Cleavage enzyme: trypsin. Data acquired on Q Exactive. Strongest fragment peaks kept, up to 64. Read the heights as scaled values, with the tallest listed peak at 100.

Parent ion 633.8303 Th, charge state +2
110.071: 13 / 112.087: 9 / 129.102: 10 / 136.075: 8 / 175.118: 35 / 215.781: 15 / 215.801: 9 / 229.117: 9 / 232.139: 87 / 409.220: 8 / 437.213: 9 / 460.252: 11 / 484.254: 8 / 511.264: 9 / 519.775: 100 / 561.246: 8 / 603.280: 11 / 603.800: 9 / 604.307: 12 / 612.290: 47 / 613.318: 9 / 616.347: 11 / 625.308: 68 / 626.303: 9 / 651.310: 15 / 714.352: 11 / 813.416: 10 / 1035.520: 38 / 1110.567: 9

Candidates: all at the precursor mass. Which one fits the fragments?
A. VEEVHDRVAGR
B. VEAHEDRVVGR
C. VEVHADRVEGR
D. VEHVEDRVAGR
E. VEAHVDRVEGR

Selected: E, VEAHVDRVEGR.

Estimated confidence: 0.99
Interpreted peaks:
519.775,y9(2+)
232.139,y2
625.308,p-17(2+)
1035.520,b9
175.118,y1
651.310,b6
110.071,imm(H)
460.252,y4
714.352,y6-17
616.347,y5
813.416,y7-17
511.264,y9-17(2+)
437.213,b4
112.087,imm(R-17)
229.117,b2
484.254,y8(2+)
409.220,a4